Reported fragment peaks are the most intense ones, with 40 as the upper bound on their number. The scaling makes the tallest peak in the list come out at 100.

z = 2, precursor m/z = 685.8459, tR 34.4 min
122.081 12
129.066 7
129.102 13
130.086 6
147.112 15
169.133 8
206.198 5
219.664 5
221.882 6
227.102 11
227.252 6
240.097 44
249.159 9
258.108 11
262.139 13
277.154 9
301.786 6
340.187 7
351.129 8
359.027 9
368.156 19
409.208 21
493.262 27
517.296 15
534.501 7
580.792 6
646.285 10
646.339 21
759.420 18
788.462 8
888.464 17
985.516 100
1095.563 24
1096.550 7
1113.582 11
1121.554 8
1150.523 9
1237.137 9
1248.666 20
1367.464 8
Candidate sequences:
1. EQQPEIEGIEAK, very strong
Molecular formula: C58H95N15O23 | Calculated mass: 1369.6725 Da | Mass error: +3.4 ppm | Matched intensity: 63% | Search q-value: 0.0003 | Measured neutral mass: 1369.677 Da | Residues whose order the peaks leave open: E1-Q2, G8-A11
Fragment matches: 129.102 [y1-H2O], 130.086 [y1-NH3], 147.112 [y1], 227.102 [int PE], 240.097 [b2-H2O], 258.108 [b2], 340.187 [int PEI], 368.156 [b3-H2O], 493.262 [y9 2+], 517.296 [y5], 646.339 [y6], 759.420 [y7], 888.464 [y8], 985.516 [y9], 1095.563 [y10-H2O], 1096.550 [y10-NH3], 1113.582 [y10]

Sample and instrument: The sample material stems from Staphylococcus aureus. Recorded for this sample: extract: insoluble protein fraction, trypsin digest. Digestion enzyme: trypsin. The peptides were measured on Q Exactive.